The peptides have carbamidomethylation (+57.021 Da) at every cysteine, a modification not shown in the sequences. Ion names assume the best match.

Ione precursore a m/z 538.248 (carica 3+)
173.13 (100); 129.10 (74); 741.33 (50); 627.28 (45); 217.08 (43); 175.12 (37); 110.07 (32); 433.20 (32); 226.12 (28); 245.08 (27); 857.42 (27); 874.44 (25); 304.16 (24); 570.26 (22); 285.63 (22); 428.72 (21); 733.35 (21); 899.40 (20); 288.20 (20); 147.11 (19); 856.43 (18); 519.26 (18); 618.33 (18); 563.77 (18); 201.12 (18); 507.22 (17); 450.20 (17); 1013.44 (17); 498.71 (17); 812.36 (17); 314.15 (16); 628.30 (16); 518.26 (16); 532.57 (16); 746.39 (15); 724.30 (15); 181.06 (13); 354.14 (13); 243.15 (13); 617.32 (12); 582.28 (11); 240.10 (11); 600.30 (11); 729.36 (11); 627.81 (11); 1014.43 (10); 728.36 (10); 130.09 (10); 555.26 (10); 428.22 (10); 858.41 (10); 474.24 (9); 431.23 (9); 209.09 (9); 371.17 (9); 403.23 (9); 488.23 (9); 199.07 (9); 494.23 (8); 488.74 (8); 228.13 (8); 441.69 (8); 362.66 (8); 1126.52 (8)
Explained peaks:
y1	175.12
y2	304.16
y3	433.20
y4	570.26
y4 2+	285.63
y5	627.28
y5 2+	314.15
y6	741.33
y6 2+	371.17
y7	812.36
y8	899.40
y8 2+	450.20
y9	1013.44
y9 2+	507.22
y10	1126.52
y10 2+	563.77
y11 2+	627.81
b2	245.08
b5	600.30
y6-NH3	724.30
y6-NH3 2+	362.66
y8-NH3 2+	441.69
y9-NH3 2+	498.71
a2	217.08
prec-NH3 3+	532.57
internal LN	228.13
internal NK	243.15
H immonium	110.07
Match: DENKLNSANGHEER
Chance of being right: 99%
Chemical formula: C63H101N23O27; Explained intensity: 47%; Bonds covered: 12 of 13; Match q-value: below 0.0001; Protein's organism: Mus musculus; Residues the ladder does not order: D1-E2

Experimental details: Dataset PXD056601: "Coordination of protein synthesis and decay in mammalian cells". The sample was prepared from Mus musculus. Protease: trypsin. MS instrument: Orbitrap Exploris 480 | fragmentation: HCD.